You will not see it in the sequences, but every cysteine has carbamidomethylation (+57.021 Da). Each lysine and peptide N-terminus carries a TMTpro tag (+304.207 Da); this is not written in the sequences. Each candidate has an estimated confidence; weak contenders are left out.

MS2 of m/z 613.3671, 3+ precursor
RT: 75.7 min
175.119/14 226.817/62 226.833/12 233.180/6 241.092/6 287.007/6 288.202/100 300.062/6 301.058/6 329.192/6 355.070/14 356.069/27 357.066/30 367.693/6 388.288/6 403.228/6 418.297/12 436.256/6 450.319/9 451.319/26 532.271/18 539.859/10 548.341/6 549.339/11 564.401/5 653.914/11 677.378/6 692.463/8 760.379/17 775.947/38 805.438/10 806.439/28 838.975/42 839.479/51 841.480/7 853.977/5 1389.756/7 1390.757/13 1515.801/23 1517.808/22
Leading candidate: ILKDLDEDIR
Posterior probability: 99%
Modifications: only the fixed ones
Precursor error: -0.6 ppm
Precursor neutral mass: 1837.079 Da
Marked peaks: 175.119 y1 | 288.202 y2 | 403.228 y3 | 418.297 b1 | 532.271 y4 | 539.859 b4++ | 653.914 b6++ | 760.379 y6 | 775.947 b8++

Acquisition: The digest was prepared with trypsin. MS/MS acquired on Orbitrap Fusion Lumos.